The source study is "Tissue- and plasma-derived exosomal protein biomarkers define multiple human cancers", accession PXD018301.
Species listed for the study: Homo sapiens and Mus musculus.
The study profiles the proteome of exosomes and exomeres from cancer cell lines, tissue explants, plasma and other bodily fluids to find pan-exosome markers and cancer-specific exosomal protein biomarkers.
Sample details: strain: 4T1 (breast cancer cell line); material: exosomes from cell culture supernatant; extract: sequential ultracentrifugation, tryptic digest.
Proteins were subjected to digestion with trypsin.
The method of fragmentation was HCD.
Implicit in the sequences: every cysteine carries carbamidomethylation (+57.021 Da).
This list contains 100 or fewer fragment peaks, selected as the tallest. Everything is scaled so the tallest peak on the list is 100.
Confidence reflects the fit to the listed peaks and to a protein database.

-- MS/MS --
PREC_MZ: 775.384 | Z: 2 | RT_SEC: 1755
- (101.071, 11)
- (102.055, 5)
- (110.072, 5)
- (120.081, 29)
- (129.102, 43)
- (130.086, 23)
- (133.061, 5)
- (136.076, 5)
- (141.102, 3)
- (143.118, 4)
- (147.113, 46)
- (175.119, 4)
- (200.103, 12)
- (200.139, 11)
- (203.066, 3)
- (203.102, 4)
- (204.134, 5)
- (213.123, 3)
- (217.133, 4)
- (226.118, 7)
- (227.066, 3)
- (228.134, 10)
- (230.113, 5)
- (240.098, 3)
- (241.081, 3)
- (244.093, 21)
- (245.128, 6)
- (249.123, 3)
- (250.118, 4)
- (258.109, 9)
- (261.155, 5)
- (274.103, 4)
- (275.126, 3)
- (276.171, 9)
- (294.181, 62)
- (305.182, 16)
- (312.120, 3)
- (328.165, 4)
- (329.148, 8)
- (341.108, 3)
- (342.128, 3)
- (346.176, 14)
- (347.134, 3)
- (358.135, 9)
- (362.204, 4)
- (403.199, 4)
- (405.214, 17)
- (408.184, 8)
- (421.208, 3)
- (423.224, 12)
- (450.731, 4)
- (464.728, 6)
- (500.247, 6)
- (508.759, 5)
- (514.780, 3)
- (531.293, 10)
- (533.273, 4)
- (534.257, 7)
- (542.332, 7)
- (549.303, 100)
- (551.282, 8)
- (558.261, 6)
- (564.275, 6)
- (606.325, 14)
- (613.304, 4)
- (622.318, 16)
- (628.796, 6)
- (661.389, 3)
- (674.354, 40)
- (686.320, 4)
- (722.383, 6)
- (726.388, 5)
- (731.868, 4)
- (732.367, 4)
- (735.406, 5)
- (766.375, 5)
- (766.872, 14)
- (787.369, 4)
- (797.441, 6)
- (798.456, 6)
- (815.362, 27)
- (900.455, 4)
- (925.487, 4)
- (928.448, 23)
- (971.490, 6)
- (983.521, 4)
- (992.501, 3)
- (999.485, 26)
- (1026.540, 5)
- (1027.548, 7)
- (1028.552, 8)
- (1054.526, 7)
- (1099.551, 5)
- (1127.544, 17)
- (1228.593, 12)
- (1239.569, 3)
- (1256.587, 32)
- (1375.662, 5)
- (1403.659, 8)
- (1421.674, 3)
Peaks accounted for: 147.11 -> y1+ +K, 294.18 -> y2+ +F, 423.22 -> y3+ +E, 551.28 -> y4+ +Q, 622.32 -> y5+ +A, 735.41 -> y6+ +I, 992.50 -> y8+ +QE, 674.35 -> y11++ +AQR, 731.87 -> y12++ +N(deam), 203.07 -> b2+ +SN(deam), 274.10 -> b3+ +A, 558.26 -> b5+ +QR, 686.32 -> b6+ +Q, 815.36 -> b7+ +E, 408.18 -> b7++, 928.45 -> b8+ +I, 464.73 -> b8++, 999.49 -> b9+ +A, 500.25 -> b9++, 1127.54 -> b10+ +Q, 564.28 -> b10++, 1256.59 -> b11+ +E, 628.80 -> b11++, 1403.66 -> b12+ +F, 129.10 -> y1-H2O+, 130.09 -> y1-NH3+, 276.17 -> y2-H2O+, 405.21 -> y3-H2O+, 533.27 -> y4-H2O+, 534.26 -> y4-NH3+, 1239.57 -> b11-NH3+, 787.37 -> a7+, 900.46 -> a8+, 971.49 -> a9+, 1099.55 -> a10+, 1228.59 -> a11+, 1375.66 -> a12+, 766.38 -> p-H2O++, 766.87 -> p-NH3++, 200.10 -> internal AQ, 230.11 -> internal QE-CO, 240.10 -> internal QE-H2O, 258.11 -> internal QE, 329.15 -> internal AQE, 101.07 -> immonium Q, 102.06 -> immonium E, 120.08 -> immonium F, 732.37 -> y12++ iso1
Candidate sequences:
* SN(deam)AQRQEIAQEFK: 99%
Mods: deamidation on N2
Calculated mass: 1548.7532 Da
From protein: Annexin A5 (Anxa5, P48036)
Protein positions: 44-56
Protein's organism: Mus musculus
Measured neutral mass: 1548.753 Da